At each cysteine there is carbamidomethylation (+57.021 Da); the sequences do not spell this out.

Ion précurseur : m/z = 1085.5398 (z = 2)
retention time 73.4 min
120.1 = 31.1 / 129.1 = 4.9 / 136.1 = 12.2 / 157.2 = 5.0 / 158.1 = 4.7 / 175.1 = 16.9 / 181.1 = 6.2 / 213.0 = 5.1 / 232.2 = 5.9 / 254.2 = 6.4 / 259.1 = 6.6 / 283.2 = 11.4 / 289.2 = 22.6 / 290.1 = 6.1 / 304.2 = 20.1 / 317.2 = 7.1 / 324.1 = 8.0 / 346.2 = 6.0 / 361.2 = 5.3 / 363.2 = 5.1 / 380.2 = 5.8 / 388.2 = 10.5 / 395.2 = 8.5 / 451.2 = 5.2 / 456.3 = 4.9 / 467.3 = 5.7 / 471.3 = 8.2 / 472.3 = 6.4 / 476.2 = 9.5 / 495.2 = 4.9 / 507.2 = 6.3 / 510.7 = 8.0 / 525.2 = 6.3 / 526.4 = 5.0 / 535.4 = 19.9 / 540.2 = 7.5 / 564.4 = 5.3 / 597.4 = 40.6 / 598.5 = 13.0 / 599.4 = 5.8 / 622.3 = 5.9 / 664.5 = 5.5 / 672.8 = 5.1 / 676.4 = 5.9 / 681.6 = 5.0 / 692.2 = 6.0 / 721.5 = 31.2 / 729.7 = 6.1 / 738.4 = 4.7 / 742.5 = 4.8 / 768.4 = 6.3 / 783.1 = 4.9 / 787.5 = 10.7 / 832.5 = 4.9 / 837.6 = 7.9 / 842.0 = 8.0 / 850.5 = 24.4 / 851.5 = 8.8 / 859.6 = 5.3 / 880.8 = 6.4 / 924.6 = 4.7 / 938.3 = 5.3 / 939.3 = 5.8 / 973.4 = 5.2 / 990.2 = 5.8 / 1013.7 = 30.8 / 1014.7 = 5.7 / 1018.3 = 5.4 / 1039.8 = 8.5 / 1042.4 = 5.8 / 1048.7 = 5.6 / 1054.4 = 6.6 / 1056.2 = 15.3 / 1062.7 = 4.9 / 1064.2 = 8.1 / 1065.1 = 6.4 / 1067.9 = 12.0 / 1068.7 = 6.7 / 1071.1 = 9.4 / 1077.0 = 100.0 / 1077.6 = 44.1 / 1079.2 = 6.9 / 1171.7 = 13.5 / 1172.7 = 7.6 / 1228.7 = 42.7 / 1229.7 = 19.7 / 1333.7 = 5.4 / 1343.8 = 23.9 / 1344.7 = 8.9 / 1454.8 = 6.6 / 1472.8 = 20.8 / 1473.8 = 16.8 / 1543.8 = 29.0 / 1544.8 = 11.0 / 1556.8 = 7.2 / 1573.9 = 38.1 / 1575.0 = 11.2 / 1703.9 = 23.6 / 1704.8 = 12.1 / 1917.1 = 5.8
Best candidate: RPGSAAAIISLCNFDAYSTR, very high, 99%
Elemental formula: C93H148N28O30S
Precursor error: +0.6 ppm
Cleavages seen: 9 of 19
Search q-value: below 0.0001
Protein match: Microtubule associated protein SPM2 (SPM2, S8GR18)
Protein positions: 226-245
Organism: Toxoplasma gondii
Stretches of unproven order: R1-P2, G3-A6, A7-I9, L11-C12, F14-D15, A16-Y17, S18-T19
Ion assignments: 1077.0 parent-H2O^2, 597.4 y5, 1573.9 b15, 120.1 immonium F, 175.1 y1, 598.5 y5+i, 136.1 immonium Y, 283.2 a3, 1575.0 b15+i, 787.5 b15^2, 837.6 b9, 540.2 b6, 1556.8 b15-NH3, 259.1 y2-NH3, 254.2 b2, 346.2 y3-NH3, 380.2 b4-H2O, 1917.1 y18, 1333.7 y11, 859.6 y7, 451.2 b5-H2O, 973.4 y8, 363.2 y3, 157.2 y1-H2O, 129.1 a1, 924.6 b10

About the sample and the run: The sample originates from Toxoplasma gondii. Proteolytic enzyme: trypsin. Tandem mass spectra were obtained on Orbitrap Eclipse. Low-resolution MS/MS; allow 0.5 m/z on fragment masses.